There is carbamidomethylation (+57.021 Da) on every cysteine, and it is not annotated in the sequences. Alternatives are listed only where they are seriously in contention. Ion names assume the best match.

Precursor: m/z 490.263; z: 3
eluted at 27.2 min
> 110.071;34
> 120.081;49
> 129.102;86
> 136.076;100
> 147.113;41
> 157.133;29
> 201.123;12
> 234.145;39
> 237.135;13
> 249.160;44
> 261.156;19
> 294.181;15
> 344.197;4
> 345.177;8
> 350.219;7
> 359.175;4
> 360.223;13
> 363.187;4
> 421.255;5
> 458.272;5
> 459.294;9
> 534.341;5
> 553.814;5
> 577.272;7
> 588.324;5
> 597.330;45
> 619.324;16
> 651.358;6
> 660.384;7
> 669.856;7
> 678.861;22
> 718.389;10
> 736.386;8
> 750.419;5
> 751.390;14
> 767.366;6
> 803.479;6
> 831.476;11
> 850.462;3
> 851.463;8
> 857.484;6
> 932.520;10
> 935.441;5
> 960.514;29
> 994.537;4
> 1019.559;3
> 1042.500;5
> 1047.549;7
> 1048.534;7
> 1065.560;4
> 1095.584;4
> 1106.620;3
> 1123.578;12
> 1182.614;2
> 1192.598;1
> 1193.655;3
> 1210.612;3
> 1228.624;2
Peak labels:
mz,ion
147.113,y1+ +K
261.156,y2+ +N
360.223,y3+ +V
459.294,y4+ +V
619.324,y5+ +C
718.389,y6+ +V
935.441,y8+ +GC
1048.534,y9+ +L
421.255,b4+
534.341,b5+ +L
751.390,b7+ +GC
850.462,b8+ +V
129.102,y1-H2O+
157.133,a2+
350.219,LVH internal
359.175,VCV internal
110.071,imm(H)
Peptide call: ALVHLGCVCVVNK
Confidence: almost certain, 99%
Other possibilities: none found
Monoisotopic mass: 1467.7690 Da; Intensity explained: 36%; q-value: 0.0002; Protein match: DNA polymerase epsilon catalytic subunit A (POLE, Q07864); Organism: Homo sapiens; Stretches of unproven order: A1-H4, G6-C7

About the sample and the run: Sample species: Homo sapiens. TurboID streptavidin pull-down gel bands; reduction, alkylation, in-gel trypsin digestion. Digestion: trypsin. The fragments were produced by HCD.